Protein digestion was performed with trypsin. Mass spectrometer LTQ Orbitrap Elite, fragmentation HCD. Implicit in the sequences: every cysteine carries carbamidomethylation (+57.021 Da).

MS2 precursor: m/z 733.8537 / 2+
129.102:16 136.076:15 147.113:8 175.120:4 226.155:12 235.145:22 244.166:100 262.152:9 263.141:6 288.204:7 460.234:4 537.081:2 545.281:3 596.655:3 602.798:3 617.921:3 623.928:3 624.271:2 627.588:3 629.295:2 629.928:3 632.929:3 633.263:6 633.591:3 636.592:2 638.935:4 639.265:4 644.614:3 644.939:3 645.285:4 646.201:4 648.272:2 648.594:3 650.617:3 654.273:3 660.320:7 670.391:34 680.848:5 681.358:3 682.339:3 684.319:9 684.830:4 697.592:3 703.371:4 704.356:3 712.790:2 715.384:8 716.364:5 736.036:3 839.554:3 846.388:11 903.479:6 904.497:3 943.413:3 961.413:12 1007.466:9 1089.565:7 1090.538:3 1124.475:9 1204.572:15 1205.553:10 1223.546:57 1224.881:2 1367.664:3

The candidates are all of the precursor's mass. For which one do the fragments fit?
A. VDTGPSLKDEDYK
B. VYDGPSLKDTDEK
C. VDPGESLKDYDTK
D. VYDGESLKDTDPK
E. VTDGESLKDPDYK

Answer: D
The counts of b and y ions that match are 2 for A, 6 for B, 2 for C, 12 for D and 2 for E.

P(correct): 0.99
Identified fragments:
147.113	y1
244.166	y2
460.234	y4
703.371	y6
903.479	y8
545.281	y10^2+
1204.572	y11
602.798	y11^2+
684.319	y12^2+
263.141	b2
1007.466	b9
1223.546	b11
129.102	y1-H2O
226.155	y2-H2O
633.263	b6-H2O
1205.553	b11-H2O
235.145	a2
136.076	Imm-Y